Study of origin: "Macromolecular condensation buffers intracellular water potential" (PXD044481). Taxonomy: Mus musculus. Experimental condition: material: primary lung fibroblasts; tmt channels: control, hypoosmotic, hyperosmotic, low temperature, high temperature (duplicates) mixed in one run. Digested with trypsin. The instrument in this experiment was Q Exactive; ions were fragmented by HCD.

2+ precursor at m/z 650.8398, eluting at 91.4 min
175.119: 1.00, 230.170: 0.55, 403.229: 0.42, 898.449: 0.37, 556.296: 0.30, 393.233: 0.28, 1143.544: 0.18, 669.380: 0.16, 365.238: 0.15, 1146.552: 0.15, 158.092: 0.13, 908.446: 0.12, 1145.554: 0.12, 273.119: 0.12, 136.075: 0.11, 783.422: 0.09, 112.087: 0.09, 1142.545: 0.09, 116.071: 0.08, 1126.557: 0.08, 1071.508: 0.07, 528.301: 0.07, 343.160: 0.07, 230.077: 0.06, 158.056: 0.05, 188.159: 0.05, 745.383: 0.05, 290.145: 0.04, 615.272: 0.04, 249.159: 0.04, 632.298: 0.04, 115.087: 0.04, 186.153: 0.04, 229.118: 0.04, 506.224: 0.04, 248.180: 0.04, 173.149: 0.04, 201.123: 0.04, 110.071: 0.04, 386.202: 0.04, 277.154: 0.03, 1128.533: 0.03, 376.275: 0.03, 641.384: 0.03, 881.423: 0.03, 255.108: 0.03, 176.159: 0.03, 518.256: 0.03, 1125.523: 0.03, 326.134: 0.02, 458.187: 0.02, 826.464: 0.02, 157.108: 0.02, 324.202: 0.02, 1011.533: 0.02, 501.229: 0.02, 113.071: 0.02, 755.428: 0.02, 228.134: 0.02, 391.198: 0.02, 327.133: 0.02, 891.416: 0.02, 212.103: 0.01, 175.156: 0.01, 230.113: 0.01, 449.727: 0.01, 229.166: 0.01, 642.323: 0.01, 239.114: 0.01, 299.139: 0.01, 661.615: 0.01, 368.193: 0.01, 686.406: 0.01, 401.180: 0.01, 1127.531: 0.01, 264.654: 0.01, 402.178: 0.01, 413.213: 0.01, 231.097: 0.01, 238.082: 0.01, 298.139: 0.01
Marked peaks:
175.12 y1 +R
290.15 y2 +D
403.23 y3 +L
518.26 y4 +D
632.30 y5 +N
745.38 y6 +L
908.45 y7 +Y
393.23 b1 +[+229.1629]-Y
556.30 b2 +Y
669.38 b3 +L
783.42 b4 +N
898.45 b5 +D
1011.53 b6 +L
1126.56 b7 +D
157.11 y1-H2O
158.09 y1-NH3
273.12 y2-NH3
386.20 y3-NH3
501.23 y4-NH3
615.27 y5-NH3
891.42 y7-NH3
881.42 b5-NH3
365.24 a1
528.30 a2
641.38 a3
755.43 a4
642.32 parent-NH3^2
201.12 internal-DL-CO
228.13 internal-LN
229.12 internal-DL
230.08 internal-ND
249.16 internal-YL-CO
277.15 internal-YL
343.16 internal-LND
391.20 internal-YLN
458.19 internal-NDLD
506.22 internal-YLND
112.09 imm R-NH3
136.08 imm Y
230.17 intact tag
Proposed peptides:
* [+229.1629]-YYLNDLDR | 99%
Calculated mass: 1299.6662 Da; Precursor error: -0.9 ppm; Share of listed intensity explained: 77%; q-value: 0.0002; Order taken from the database: none